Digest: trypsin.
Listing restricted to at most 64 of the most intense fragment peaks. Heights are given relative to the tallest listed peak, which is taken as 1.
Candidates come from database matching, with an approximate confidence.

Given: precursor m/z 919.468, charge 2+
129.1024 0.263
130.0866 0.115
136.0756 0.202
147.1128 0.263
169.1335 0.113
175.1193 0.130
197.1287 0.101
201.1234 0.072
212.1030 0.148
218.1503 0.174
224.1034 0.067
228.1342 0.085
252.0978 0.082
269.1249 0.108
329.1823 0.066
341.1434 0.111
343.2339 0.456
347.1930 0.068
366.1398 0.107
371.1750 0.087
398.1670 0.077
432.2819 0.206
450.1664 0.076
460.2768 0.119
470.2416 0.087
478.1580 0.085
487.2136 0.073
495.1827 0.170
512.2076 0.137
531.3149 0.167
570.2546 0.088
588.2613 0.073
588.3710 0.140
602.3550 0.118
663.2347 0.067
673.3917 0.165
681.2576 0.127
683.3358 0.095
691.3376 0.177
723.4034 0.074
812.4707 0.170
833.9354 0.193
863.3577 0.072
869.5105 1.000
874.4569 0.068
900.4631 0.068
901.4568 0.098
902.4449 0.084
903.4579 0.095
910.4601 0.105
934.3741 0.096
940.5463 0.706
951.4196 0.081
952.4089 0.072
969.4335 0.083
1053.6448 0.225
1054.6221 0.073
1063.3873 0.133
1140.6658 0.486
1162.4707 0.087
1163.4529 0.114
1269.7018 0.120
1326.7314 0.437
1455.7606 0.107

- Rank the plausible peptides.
  NGPNEGESLAPVAAALEAK
ID confidence: confident, 99%

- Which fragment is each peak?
  869.5105  y9
940.5463  y10
1140.6658  y12
1326.7314  y14
147.1128  y1
129.1024  y1-H2O
1053.6448  y11
833.9354  y17^2
218.1503  y2
495.1827  b5-NH3
531.3149  y5
673.3917  y7
212.1030  PN internal
512.2076  b5
681.2576  b7-NH3
1269.7018  y13
460.2768  y4
602.3550  y6
130.0866  y1-NH3
169.1335  PV-CO internal
341.1434  PNE internal
269.1249  b3
366.1398  b4-NH3
1455.7606  y15
910.4601  parent-H2O^2
197.1287  PV internal
969.4335  b10
252.0978  b3-NH3
951.4196  b10-H2O
398.1670  GPNE internal
952.4089  b10-NH3
201.1234  y2-NH3
347.1930  y3
329.1823  y3-H2O